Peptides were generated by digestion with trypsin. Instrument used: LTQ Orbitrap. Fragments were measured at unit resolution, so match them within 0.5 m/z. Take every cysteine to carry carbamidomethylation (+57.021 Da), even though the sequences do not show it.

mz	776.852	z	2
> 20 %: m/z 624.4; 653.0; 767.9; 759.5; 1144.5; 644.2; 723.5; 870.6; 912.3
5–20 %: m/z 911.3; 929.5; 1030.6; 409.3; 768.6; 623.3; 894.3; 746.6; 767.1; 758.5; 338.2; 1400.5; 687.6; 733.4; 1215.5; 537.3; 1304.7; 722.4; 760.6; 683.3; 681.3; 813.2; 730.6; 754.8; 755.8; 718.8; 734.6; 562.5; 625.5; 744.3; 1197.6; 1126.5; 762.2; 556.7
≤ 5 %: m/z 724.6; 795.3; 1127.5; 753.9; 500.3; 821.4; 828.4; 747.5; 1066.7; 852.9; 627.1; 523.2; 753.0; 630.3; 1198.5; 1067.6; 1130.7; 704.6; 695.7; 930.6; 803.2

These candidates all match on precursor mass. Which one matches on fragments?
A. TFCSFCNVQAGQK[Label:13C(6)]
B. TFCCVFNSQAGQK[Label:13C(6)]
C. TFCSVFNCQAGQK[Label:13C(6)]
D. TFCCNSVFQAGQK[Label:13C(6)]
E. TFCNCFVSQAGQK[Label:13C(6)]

The peptide is TFCNCFVSQAGQK[Label:13C(6)] (E). For the b and y ions, the match counts are 9 for A, 10 for B, 8 for C, 10 for D and 15 for E.

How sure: confident, 99%
Identified fragments:
m/z 338.2: y3
m/z 409.3: y4
m/z 523.2: b4
m/z 537.3: y5
m/z 624.4: y6
m/z 625.5: y6 M+1
m/z 653.0: y11²⁺
m/z 683.3: b5
m/z 723.5: y7
m/z 724.6: y7 M+1
m/z 767.9: precursor-H2O²⁺
m/z 813.2: b6-NH3
m/z 870.6: y8
m/z 912.3: b7-NH3
m/z 929.5: b7
m/z 930.6: b7 M+1
m/z 1030.6: y9
m/z 1144.5: b9 or y10
m/z 1197.6: b10-H2O
m/z 1215.5: b10
m/z 1304.7: y11